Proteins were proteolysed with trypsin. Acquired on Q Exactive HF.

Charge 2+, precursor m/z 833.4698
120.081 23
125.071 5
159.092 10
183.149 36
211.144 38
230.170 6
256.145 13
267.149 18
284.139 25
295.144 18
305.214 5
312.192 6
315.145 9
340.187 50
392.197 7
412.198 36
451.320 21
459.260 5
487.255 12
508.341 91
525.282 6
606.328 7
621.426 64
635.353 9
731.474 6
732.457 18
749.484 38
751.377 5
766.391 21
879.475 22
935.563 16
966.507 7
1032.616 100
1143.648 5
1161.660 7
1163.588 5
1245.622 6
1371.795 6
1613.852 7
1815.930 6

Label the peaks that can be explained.
451.320 y1 +K[+304.2071], 508.341 y2 +G, 621.426 y3 +I, 749.484 y4 +Q, 935.563 y5 +W, 1032.616 y6 +P, 1161.660 y7 +E, 1371.795 y9 +PL, 295.144 b2 +FF, 392.197 b3 +P, 731.474 y4-H2O, 732.457 y4-NH3, 1143.648 y7-H2O, 267.149 a2, 183.149 internal-PL-CO, 211.144 internal-PL, 256.145 internal-PW-CO, 284.139 internal-PW, 315.145 internal-WQ, 340.187 internal-PLE, 412.198 internal-PWQ, 487.255 internal-FPLE, 525.282 internal-PWQI, 751.377 internal-PLEPWQ, 120.081 imm(F), 159.092 imm(W), 305.214 cleaved tag

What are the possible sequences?
FFPLEPWQIGK[+304.2071] - very high, 99%

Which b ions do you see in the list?
b2 and b3.

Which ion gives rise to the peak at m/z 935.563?
What appears at m/z 935.563 is y5, namely the last 5 residues (WQIGK), charge 1+.

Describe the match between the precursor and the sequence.
0.0 ppm, based on a calculated m/z of 833.4698.

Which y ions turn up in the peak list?
y1, y2, y3, y4, y5, y6, y7 and y9.